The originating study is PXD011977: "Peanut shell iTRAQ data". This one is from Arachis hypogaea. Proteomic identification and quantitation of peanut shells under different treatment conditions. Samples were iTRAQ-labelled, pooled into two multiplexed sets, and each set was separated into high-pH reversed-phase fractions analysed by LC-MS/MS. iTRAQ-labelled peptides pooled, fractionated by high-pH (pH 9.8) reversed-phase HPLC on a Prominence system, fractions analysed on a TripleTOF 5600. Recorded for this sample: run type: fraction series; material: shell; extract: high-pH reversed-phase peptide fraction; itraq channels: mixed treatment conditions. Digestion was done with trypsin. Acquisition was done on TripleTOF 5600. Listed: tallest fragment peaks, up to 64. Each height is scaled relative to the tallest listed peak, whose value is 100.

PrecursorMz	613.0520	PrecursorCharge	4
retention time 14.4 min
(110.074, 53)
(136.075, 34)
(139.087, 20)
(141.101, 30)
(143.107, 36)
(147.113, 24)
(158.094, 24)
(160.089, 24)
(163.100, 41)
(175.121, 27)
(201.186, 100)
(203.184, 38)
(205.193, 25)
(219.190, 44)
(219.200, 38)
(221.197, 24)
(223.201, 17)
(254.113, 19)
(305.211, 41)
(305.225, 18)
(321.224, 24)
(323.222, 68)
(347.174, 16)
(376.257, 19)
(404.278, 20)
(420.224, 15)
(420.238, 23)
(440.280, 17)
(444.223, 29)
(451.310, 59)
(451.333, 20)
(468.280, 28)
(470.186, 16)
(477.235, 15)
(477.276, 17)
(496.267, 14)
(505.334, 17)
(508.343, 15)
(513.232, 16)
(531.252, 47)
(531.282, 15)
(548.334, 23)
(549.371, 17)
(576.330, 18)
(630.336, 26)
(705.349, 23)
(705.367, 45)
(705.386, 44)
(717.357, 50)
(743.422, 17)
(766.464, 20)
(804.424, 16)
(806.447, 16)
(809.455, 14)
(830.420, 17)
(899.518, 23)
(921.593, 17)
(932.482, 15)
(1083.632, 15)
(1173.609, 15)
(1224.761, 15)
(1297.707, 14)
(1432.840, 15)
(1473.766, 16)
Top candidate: (itraq8)-N(deam)GVEVQEAPSSESISVSPGDR
How sure: 0.90
Close rivals: none close
PTMs: an iTRAQ 8-plex tag on the N-terminus and deamidation on N1; Formula: C94[13C]7H165N28[15N]O41; Monoisotopic mass: 2448.1923 Da; Bonds covered: 9 of 20; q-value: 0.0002
Identified fragments: 158.094 = y1-NH3, 175.121 = y1, 305.211 = intact tag, 347.174 = y3, 420.238 = b1, 444.223 = y4, 513.232 = y5-H2O, 531.252 = y5, 548.334 = a3, 576.330 = b3, 705.367 = b4, 717.357 = y7, 932.482 = b6